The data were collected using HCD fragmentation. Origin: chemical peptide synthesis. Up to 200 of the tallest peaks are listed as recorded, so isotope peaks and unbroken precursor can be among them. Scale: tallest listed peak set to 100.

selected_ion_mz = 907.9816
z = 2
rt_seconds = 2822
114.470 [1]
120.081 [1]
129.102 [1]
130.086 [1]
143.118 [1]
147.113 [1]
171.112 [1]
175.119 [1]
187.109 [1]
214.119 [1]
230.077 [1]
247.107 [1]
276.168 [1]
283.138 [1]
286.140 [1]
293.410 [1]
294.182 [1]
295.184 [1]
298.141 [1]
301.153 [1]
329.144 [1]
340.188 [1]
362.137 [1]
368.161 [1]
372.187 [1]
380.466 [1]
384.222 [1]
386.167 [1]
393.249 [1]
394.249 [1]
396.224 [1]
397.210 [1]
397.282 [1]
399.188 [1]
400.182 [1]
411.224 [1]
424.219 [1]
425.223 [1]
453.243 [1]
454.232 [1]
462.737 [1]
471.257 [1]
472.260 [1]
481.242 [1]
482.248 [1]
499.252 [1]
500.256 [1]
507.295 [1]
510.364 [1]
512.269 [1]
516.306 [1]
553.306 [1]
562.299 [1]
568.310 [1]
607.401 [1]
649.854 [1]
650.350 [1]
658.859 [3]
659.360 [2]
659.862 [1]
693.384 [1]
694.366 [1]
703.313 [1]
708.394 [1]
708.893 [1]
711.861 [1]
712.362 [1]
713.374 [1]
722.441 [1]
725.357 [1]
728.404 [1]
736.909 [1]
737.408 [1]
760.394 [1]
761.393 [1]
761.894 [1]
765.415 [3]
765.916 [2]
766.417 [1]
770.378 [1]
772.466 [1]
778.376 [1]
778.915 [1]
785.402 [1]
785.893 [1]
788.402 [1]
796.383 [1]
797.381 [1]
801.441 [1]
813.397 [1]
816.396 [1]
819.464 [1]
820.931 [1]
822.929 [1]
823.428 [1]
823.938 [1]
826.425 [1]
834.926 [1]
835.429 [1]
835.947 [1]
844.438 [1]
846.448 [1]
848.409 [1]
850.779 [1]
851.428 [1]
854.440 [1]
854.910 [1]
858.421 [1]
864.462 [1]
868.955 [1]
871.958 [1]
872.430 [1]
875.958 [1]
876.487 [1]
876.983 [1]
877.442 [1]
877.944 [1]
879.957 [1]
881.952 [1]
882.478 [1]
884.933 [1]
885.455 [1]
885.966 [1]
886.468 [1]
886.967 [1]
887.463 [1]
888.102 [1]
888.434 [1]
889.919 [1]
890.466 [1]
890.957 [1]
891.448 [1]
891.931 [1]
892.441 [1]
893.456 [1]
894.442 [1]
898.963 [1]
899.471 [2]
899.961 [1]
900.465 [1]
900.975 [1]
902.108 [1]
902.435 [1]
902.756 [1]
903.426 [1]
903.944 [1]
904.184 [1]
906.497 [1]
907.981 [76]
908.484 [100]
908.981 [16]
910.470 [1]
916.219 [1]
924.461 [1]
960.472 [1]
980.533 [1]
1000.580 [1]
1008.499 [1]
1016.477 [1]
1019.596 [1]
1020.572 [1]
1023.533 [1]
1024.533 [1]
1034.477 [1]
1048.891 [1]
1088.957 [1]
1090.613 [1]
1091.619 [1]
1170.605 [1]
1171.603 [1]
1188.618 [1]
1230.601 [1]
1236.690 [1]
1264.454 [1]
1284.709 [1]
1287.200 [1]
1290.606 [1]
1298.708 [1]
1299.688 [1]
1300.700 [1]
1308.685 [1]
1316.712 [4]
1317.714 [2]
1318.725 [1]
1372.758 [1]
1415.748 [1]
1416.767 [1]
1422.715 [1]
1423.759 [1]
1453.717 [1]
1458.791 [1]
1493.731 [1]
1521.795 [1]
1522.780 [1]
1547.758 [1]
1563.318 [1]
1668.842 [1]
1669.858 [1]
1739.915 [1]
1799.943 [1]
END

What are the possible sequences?
GLDGGVPEAIGRWNVFK
Posterior probability: 99%

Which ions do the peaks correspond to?
147.113: y1; 294.182: y2; 393.249: y3; 507.295: y4; 1090.613: y9; 1316.712: y11; 658.859: y11²⁺; 708.394: y12²⁺; 736.909: y13²⁺; 765.415: y14²⁺; 822.929: y15²⁺; 171.112: b2; 286.140: b3; 400.182: b5; 499.252: b6; 725.357: b8; 796.383: b9; 1308.685: b13; 1422.715: b14; 711.861: b14²⁺; 1521.795: b15; 761.393: b15²⁺; 1668.842: b16; 834.926: b16²⁺; 129.102: y1-H2O; 130.086: y1-NH3; 1298.708: y11-H2O; 1299.688: y11-NH3; 649.854: y11-H2O²⁺; 650.350: y11-NH3²⁺; 1739.915: y16-H2O; 481.242: b6-H2O; 778.376: b9-H2O; 891.448: b10-H2O; 826.425: b16-NH3²⁺; 143.118: a2; 372.187: a5; 471.257: a6; 899.471: p-NH3²⁺; 907.981: p²⁺; 214.119: int NV; 230.077: int DGG; 298.141: int PEA; 329.144: int DGGV; 397.210: int VPEA; 411.224: int PEAI; 120.081: Imm-F; 295.184: y2 isotope; 394.249: y3 isotope; 472.260: a6 isotope; 482.248: b6-H2O isotope; 500.256: b6 isotope; 659.360: y11²⁺ isotope; 659.862: y11²⁺ 2nd isotope; 708.893: y12²⁺ isotope; 712.362: b14²⁺ isotope; 737.408: y13²⁺ isotope; 761.894: b15²⁺ isotope; 765.916: y14²⁺ isotope; 766.417: y14²⁺ 2nd isotope; 797.381: b9 isotope; 823.428: y15²⁺ isotope; 835.429: b16²⁺ isotope; 908.484: p²⁺ isotope; 908.981: p²⁺ 2nd isotope; 1091.619: y9 isotope; 1300.700: y11-NH3 isotope; 1317.714: y11 isotope; 1318.725: y11 2nd isotope; 1669.858: b16 isotope

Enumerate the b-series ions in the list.
b2, b3, b5, b6, b8, b9, b13, b14, b15 and b16.